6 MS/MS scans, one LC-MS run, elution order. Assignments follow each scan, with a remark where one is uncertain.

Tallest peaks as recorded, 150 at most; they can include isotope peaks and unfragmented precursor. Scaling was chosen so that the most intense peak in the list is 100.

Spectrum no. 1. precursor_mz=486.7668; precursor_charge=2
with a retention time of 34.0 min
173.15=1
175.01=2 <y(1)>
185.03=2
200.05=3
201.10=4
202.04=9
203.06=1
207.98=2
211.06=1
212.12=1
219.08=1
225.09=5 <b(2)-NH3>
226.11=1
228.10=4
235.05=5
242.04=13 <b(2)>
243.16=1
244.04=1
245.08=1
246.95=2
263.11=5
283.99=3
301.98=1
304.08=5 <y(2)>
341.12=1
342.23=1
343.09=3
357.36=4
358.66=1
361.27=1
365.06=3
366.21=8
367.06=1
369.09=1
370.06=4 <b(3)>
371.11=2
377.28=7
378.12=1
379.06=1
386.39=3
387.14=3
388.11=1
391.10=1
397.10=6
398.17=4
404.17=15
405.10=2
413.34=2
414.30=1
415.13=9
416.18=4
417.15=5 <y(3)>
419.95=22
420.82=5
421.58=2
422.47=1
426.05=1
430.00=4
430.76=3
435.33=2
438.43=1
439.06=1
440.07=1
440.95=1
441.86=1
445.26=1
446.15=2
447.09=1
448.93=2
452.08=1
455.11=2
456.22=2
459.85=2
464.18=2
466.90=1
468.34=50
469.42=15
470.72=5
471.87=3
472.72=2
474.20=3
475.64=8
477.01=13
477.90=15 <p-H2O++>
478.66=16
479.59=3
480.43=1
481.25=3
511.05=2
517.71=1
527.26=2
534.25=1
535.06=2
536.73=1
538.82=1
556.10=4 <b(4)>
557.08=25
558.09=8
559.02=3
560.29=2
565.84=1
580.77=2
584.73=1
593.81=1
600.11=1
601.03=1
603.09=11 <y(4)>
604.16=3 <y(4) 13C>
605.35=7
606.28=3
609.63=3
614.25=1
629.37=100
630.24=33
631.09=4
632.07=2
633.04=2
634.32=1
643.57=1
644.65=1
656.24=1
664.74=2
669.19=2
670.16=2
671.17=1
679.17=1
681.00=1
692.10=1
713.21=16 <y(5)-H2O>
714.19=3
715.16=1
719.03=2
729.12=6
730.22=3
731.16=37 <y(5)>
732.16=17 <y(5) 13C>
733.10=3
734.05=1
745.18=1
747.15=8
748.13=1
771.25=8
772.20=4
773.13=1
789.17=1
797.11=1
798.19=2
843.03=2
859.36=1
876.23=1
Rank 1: IQQWIER, probability 80%

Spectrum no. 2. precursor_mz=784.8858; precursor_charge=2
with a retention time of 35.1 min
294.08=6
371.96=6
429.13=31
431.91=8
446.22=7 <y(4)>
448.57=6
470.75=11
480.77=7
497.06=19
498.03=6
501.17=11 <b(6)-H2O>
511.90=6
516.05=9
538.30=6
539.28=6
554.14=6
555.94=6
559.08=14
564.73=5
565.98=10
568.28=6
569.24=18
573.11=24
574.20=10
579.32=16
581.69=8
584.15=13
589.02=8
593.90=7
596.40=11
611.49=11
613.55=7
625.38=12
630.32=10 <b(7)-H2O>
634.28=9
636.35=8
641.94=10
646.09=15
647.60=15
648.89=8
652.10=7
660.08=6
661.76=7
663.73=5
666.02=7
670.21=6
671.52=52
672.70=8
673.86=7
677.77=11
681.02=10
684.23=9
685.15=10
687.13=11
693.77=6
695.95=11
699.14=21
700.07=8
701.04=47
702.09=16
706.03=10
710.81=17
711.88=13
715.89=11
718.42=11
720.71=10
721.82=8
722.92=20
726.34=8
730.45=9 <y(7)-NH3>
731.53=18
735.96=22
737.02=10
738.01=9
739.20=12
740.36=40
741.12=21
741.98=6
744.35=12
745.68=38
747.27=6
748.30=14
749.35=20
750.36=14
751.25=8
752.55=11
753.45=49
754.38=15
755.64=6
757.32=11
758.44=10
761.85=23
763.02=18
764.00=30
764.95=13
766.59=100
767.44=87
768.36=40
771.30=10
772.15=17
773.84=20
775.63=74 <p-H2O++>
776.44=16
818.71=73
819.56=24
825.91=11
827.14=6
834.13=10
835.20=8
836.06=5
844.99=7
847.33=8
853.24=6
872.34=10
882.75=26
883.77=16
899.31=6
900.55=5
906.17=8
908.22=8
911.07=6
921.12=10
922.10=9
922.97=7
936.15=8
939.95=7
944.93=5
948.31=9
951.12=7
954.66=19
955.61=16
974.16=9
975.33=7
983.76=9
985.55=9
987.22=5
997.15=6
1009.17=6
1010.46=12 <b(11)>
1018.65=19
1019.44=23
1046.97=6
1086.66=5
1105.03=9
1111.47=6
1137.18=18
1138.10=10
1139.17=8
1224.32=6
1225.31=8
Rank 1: ATGDSSESSTSLSIVK, probability 30%

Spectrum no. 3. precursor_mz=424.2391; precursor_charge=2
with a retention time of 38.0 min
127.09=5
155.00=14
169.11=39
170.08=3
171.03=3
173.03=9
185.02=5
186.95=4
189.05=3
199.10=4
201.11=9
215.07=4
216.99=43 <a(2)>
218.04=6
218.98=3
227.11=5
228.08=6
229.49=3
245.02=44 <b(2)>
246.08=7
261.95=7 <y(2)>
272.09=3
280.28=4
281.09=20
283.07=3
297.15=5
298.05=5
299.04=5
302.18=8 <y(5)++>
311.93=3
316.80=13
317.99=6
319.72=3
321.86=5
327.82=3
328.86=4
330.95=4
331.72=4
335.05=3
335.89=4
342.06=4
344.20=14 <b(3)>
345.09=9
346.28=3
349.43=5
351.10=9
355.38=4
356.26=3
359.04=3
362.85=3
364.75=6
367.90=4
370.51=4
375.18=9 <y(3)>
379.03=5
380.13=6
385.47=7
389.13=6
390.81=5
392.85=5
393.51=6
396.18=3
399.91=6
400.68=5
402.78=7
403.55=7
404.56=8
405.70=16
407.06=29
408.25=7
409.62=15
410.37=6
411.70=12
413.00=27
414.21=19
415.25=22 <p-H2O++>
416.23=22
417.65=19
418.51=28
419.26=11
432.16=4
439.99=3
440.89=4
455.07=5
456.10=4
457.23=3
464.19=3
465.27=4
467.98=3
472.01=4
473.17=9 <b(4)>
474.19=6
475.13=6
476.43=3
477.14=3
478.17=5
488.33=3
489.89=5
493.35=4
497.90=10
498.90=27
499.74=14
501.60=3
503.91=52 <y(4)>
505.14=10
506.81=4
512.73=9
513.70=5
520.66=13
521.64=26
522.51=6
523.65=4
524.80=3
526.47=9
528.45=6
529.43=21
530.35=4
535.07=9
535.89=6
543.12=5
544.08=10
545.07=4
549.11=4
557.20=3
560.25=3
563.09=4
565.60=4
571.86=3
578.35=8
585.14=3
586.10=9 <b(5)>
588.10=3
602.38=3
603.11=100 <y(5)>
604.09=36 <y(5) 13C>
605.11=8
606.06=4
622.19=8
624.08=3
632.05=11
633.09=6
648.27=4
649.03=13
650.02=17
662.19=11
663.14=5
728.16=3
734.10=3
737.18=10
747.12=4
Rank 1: LMVELSR, probability 40%

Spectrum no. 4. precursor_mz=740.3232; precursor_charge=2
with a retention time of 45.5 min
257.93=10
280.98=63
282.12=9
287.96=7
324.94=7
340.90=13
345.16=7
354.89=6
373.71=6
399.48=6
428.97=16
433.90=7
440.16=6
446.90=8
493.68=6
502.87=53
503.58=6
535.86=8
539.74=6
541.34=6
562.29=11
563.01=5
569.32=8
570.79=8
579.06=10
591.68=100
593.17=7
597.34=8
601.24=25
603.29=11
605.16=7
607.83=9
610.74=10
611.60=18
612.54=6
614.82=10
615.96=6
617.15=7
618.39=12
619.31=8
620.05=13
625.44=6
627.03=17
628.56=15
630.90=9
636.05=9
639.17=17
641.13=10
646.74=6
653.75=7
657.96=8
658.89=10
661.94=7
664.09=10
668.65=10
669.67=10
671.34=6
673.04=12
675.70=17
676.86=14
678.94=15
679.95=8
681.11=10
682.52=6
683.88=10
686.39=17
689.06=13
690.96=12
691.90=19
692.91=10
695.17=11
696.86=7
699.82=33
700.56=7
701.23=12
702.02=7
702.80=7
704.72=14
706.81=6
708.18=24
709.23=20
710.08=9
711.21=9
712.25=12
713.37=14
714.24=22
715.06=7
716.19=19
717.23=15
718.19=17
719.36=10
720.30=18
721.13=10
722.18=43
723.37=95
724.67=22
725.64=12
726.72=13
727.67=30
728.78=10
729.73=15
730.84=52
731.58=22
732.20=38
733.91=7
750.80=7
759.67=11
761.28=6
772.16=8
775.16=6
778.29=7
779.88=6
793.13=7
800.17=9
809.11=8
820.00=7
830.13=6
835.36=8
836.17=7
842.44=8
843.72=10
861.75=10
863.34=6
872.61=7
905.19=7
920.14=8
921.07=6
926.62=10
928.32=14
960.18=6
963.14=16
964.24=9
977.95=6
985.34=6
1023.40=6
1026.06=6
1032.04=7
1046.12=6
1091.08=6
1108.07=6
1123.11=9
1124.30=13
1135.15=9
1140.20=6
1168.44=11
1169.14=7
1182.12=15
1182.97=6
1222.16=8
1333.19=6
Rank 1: unidentified

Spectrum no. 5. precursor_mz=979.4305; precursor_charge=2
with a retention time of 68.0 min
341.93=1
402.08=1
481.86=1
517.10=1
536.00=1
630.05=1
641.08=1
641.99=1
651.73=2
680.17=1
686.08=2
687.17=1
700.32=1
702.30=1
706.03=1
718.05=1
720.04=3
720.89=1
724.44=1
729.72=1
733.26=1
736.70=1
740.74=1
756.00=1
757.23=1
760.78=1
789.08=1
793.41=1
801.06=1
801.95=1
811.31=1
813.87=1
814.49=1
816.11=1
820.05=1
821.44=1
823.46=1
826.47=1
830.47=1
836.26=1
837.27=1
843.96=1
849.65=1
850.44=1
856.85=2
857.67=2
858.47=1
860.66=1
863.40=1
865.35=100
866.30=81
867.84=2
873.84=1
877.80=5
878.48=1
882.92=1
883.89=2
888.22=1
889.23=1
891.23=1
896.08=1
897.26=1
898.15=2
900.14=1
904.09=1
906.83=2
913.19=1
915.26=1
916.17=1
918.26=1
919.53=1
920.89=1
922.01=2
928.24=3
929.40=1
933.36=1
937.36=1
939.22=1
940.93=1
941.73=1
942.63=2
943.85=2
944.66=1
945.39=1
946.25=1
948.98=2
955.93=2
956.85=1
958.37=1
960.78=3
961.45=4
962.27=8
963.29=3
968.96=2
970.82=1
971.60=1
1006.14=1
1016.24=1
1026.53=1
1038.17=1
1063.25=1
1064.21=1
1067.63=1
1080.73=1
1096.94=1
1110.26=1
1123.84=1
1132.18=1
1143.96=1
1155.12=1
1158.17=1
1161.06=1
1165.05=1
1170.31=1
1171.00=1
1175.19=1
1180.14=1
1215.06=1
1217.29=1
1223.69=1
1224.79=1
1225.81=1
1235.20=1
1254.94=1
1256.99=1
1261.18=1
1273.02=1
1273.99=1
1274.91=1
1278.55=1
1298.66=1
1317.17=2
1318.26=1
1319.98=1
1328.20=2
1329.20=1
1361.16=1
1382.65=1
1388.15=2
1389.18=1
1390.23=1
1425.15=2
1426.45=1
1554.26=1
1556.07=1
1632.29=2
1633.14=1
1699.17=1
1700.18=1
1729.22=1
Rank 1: unassigned

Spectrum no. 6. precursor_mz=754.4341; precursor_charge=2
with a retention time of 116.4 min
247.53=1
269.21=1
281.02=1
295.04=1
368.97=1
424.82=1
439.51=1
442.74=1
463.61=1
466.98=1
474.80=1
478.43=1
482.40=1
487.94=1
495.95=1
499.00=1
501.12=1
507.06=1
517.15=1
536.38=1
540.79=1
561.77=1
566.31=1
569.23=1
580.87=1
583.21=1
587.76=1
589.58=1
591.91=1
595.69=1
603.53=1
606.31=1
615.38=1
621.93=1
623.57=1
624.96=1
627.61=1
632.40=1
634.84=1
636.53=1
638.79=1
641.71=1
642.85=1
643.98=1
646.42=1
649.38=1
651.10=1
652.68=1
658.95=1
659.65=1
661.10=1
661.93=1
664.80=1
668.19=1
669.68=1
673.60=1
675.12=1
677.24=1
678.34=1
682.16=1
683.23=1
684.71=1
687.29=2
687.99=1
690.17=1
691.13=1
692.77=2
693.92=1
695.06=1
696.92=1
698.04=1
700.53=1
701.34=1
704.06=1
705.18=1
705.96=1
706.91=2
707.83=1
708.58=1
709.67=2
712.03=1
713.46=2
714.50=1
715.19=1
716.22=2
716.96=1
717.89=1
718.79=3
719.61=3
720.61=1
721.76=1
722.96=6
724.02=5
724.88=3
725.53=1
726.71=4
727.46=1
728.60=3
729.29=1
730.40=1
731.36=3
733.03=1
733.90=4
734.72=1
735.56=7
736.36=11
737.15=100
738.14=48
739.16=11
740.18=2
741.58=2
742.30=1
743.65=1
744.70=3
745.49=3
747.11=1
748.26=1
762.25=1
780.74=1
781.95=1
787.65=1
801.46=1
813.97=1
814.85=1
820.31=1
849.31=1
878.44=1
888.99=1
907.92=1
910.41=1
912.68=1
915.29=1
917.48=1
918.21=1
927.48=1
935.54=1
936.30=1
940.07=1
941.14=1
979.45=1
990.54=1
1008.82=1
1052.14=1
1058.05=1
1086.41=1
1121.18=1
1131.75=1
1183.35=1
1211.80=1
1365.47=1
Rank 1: unassigned

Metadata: Protease used: trypsin. MS/MS fragmentation: CID. Expect fragment mass errors of up to 0.5 m/z.